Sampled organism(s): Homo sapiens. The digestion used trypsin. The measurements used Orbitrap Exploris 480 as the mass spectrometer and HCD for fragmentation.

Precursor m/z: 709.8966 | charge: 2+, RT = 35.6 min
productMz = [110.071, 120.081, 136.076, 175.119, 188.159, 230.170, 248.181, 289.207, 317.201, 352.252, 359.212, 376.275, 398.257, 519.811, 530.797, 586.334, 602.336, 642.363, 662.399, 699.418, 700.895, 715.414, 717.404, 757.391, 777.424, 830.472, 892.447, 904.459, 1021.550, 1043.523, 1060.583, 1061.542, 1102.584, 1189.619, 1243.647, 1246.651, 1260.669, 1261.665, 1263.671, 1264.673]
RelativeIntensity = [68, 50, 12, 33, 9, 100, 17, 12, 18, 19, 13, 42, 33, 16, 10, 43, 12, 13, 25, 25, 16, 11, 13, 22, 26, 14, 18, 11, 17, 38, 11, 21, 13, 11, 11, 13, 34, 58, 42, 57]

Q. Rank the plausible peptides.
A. [TMT6plex]-SPLN[Deamidated]DFQVLR (confidence 0.99)

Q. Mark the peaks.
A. [(120.081, "F immonium"), (175.119, "y1"), (230.170, "intact tag"), (289.207, "a1"), (317.201, "b1"), (642.363, "b4"), (662.399, "y5"), (700.895, "parent-18^2+"), (757.391, "b5"), (777.424, "y6"), (892.447, "y7"), (904.459, "b6"), (1102.584, "y9")]

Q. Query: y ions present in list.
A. y1, y5, y6, y7 and y9.

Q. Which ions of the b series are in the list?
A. b1, b4, b5 and b6.